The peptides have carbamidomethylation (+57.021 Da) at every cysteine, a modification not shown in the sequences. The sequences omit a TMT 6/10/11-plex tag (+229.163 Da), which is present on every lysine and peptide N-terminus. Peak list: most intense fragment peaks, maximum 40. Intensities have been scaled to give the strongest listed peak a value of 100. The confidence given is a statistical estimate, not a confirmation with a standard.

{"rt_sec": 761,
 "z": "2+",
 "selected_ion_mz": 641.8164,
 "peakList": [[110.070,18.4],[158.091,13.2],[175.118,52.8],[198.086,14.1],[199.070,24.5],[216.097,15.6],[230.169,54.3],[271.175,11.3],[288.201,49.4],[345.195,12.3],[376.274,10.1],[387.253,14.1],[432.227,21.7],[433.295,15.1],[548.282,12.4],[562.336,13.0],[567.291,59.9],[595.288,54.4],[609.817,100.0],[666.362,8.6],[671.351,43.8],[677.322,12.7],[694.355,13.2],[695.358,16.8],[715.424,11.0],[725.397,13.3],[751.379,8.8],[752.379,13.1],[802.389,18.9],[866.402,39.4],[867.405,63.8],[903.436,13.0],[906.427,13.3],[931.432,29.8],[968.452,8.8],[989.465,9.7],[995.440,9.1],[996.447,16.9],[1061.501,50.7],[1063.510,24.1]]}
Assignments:
158.091 → y1-NH3
175.118 → y1
230.169 → cleaved tag
271.175 → y2-NH3
288.201 → y2
548.282 → y4
609.817 → prec-CH4SO(2+)
671.351 → b4-CH4SO
677.322 → y5
802.389 → b5-CH4SO
906.427 → y7
931.432 → b6-CH4SO
995.440 → b6
Sequences that fit: {"M(+15.99)QTEMELR": 0.99}
Modifications: oxidation on M1 | Chemical formula: C49[13C]4H92N13[15N]O18S2 | Mass error: -6.0 ppm | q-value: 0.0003 | Observed mass: 1281.618 Da | Order not shown by the fragments: Q2-T3, M5-E6

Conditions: Proteolysis: trypsin. Frag. method: HCD.